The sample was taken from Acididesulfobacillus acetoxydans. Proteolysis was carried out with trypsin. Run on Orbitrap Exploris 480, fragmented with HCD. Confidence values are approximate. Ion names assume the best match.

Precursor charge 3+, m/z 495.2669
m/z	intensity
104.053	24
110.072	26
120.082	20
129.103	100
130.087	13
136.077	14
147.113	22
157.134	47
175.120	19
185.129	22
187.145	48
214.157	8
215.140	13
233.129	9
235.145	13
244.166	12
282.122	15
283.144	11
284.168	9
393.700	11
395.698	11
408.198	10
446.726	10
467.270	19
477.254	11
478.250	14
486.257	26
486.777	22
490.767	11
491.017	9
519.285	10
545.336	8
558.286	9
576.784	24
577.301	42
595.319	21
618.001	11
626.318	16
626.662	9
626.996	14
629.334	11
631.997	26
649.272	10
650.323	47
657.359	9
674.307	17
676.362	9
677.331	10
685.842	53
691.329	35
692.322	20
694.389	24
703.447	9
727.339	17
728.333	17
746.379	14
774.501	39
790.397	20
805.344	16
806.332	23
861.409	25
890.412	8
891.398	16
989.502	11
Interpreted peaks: [(519.285, "y4"), (691.329, "y6 +GD"), (790.397, "y7 +V"), (395.698, "y7²⁺"), (282.122, "b3 +GSH"), (595.319, "b6 +ITV"), (694.389, "b7 +V"), (674.307, "y6-NH3"), (486.257, "y9-NH3²⁺"), (577.301, "b6-H2O"), (110.072, "immonium H")]
Candidate sequences:
* GSHITVVVGDKKED: 0.90
PTMs: none; Elemental formula: C63H106N18O23; Theoretical neutral mass: 1482.7678 Da; Precursor mass error: +7.4 ppm; Explained intensity: 20%; Bonds covered: 5 of 13; Protein match: Large ribosomal subunit protein uL22 (rplV, A0A8S0XAN2); Residues: 100-113; Taxon: Acididesulfobacillus acetoxydans; Measured neutral mass: 1482.779 Da